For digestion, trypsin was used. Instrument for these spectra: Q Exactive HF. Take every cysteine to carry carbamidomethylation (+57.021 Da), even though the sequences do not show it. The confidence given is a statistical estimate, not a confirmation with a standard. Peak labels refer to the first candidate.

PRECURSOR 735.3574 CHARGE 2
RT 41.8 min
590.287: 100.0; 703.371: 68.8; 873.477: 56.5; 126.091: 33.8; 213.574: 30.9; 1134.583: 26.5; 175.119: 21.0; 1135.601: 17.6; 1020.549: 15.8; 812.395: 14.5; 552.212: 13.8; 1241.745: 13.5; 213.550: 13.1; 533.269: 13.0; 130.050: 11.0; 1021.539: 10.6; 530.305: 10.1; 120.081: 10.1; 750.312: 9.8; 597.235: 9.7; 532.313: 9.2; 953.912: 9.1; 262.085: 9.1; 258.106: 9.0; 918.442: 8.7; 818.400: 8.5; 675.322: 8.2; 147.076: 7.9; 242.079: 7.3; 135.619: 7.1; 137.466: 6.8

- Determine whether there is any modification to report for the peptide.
  Yes. To be listed: oxidation on M3 and acetylation on K6.

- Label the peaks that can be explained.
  {"175.12": "y1", "533.27": "y5", "590.29": "y6", "703.37": "y7", "873.48": "y8", "1020.55": "y9", "1134.58": "y10", "597.24": "b5", "750.31": "b6-NH3", "262.09": "M(ox)N internal", "120.08": "immonium F", "126.09": "immonium K(ac)-NH3"}

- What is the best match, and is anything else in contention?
  STM(ox)NFK(ac)IGGATER
Assignment confidence: secure, 99%

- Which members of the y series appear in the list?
  y1, y5, y6, y7, y8, y9 and y10.

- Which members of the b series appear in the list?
  b5.

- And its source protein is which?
  Fumarate hydratase, mitochondrial (Fh, P97807), residues 72 to 84.

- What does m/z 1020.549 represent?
  m/z 1020.549 is assigned as y9, that is, the last 9 residues (FKIGGATER), charge 1+.